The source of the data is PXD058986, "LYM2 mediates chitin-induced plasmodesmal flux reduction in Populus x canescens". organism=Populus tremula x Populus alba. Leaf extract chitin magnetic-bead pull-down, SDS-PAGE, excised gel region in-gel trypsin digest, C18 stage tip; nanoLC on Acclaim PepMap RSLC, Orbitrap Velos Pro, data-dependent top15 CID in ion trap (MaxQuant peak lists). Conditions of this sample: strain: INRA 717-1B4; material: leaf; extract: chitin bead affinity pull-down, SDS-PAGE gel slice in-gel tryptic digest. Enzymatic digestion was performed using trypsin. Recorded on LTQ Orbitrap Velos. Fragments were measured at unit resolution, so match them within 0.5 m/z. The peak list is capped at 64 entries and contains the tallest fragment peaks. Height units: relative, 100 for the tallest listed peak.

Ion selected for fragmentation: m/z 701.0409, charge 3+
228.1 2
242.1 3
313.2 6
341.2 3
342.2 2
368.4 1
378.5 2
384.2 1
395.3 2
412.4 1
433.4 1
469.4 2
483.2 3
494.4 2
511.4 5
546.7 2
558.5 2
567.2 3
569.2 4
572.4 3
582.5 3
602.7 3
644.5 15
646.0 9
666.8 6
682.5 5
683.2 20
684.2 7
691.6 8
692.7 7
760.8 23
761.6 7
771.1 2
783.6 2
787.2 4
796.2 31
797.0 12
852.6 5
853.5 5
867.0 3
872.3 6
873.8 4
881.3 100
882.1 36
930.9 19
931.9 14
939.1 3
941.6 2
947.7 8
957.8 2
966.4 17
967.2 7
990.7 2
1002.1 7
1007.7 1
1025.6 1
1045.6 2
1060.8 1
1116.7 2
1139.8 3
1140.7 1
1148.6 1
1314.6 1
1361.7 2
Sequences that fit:
  VAAVGIATQFQEHINEVFK: 99%
PTMs: none
Formula: C96H149N25O28
Calculated monoisotopic mass: 2100.1004 Da
Bonds covered: 9 of 18
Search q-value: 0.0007
Order taken from the database: V1-A2, Q11-K19
Matched peaks:
| m/z | ion |
|---|---|
| 881.3 | y15++ |
| 796.2 | y13++ |
| 760.8 | y12++ |
| 683.2 | b8 |
| 930.9 | y16++ |
| 966.4 | y17++ |
| 644.5 | y17+++ |
| 646.0 | y10++ |
| 684.2 | b8 M+1 |
| 313.2 | a4 |
| 852.6 | y14++ |
| 511.4 | b6 |
| 341.2 | b4 |
| 242.1 | b3 |
| 572.4 | y9++ |
| 582.5 | b7 |
| 941.6 | b10-NH3 |